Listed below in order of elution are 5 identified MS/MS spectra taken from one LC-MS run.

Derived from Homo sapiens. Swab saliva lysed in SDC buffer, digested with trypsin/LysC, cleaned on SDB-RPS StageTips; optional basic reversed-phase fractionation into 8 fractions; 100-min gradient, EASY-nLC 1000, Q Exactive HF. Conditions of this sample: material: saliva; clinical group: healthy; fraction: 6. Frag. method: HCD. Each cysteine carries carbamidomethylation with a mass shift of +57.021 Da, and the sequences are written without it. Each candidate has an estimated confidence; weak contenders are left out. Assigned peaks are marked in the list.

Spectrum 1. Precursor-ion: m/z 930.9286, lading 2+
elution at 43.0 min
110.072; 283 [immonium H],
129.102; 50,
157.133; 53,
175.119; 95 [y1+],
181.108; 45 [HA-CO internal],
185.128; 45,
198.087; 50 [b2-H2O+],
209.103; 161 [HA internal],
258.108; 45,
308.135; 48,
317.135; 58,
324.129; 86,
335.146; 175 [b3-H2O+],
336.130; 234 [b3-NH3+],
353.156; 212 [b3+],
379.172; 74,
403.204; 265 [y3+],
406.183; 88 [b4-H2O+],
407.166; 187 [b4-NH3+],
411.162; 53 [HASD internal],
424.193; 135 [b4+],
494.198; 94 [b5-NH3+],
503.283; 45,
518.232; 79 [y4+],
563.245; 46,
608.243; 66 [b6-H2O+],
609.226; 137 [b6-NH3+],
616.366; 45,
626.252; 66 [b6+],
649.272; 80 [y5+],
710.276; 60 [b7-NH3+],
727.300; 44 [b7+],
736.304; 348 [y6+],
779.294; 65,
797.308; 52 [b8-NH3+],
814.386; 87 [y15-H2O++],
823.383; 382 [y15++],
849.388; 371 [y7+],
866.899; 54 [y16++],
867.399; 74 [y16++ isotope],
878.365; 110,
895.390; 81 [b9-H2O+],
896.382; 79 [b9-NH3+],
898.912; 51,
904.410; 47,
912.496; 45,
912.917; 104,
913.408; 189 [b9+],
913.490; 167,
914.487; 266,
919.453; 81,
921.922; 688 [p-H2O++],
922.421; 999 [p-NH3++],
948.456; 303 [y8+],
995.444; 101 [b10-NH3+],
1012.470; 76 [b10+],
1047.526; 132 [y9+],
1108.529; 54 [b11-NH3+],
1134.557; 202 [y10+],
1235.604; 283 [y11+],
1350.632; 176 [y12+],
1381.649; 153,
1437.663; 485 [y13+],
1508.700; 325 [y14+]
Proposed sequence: QSHASDTSVVLSMDNNR
Probability: 99%
Alternative assignments: none

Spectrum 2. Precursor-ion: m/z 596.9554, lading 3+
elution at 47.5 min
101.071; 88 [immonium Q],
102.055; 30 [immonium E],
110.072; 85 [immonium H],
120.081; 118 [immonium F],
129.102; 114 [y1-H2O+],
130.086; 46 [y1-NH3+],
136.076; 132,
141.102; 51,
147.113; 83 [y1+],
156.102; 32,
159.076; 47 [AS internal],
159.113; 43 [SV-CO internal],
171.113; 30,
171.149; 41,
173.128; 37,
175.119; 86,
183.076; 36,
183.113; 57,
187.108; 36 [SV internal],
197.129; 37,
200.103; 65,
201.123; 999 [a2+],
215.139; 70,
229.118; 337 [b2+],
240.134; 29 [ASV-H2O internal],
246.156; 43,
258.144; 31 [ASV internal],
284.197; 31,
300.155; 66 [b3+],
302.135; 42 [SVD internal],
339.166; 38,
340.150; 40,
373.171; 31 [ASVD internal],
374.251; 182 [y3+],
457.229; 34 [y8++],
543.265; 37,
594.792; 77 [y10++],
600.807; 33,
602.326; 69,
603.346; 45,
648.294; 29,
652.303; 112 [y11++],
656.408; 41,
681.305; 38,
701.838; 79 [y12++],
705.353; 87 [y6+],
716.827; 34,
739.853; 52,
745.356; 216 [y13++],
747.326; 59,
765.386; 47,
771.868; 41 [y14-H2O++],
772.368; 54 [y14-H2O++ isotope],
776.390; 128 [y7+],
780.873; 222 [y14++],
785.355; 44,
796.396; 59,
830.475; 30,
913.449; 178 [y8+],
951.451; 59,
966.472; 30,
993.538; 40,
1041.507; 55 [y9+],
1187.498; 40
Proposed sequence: DLASVDFQHASEDARK
Probability: 99%
Alternative assignments: none

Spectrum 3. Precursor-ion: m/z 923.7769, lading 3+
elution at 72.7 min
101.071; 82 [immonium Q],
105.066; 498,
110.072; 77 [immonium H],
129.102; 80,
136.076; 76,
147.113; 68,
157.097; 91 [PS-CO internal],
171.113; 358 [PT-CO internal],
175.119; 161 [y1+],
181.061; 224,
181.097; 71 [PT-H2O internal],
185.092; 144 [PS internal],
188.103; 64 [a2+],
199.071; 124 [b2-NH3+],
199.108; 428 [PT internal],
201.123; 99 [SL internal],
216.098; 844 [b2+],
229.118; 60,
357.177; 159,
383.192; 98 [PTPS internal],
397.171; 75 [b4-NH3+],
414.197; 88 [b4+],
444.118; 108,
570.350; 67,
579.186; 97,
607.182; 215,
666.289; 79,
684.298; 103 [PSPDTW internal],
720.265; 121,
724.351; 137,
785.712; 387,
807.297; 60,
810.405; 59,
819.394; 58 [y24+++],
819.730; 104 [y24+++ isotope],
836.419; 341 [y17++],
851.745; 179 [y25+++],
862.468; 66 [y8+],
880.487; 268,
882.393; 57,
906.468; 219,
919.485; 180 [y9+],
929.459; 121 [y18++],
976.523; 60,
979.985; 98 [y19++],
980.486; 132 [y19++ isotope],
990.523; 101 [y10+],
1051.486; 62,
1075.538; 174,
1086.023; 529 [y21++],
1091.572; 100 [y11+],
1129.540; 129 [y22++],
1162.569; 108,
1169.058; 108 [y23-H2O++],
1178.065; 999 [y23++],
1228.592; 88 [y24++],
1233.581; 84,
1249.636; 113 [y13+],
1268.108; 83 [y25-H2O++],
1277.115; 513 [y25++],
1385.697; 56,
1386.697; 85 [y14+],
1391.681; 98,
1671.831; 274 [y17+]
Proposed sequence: SQPTPSPDTWPTSHASTAGSESSLALR isolated at M+1
Probability: 90%
Alternative assignments: none

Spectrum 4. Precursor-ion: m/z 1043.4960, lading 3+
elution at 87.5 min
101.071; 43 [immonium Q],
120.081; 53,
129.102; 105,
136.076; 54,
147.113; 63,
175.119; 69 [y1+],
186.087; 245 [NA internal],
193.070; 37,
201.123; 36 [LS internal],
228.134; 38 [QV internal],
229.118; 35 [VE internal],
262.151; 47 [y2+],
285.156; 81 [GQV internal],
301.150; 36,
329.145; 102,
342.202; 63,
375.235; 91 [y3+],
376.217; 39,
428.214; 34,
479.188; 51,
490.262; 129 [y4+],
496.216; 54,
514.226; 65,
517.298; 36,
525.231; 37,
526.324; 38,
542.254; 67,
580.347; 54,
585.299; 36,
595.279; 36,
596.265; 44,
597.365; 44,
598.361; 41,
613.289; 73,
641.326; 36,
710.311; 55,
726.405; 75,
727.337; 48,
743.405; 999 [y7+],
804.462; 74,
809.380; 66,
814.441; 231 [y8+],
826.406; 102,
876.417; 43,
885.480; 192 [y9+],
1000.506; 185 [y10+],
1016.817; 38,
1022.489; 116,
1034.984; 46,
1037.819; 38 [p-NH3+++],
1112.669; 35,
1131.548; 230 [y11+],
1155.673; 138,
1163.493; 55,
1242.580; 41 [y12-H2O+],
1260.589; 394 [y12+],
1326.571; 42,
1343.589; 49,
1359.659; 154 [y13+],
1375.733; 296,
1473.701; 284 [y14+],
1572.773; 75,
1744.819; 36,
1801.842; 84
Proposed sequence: (ac)-EEEMNALRGQVGGEINVEMDAAPGVDLSR
Probability: 90%
Alternative assignments: none

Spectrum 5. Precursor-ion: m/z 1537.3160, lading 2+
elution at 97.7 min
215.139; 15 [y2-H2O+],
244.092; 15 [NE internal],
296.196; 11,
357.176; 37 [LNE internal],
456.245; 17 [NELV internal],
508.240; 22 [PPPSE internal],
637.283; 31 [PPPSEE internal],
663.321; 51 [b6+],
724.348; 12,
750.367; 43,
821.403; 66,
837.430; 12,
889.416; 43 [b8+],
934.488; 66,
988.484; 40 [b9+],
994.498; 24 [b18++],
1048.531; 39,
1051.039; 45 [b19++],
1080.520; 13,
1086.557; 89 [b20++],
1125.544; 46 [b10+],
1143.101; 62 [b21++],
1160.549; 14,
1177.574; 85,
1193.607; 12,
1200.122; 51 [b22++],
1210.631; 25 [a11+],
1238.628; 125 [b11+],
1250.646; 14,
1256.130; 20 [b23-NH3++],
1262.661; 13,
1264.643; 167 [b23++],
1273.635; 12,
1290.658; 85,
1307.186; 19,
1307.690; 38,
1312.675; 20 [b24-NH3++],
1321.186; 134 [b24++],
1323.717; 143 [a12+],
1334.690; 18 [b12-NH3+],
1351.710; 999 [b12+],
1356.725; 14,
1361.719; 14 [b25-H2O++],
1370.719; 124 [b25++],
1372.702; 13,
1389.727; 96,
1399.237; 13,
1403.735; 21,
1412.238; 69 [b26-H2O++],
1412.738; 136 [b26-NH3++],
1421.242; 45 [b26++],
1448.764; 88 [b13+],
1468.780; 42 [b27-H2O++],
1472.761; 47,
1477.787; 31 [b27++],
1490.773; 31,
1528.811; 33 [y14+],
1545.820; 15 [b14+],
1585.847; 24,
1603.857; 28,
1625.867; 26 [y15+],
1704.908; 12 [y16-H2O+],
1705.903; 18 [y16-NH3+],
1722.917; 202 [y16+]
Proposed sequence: SGNTFRPEVHLLPPPSEELALNELVTLT
Probability: 99%
Alternative assignments: none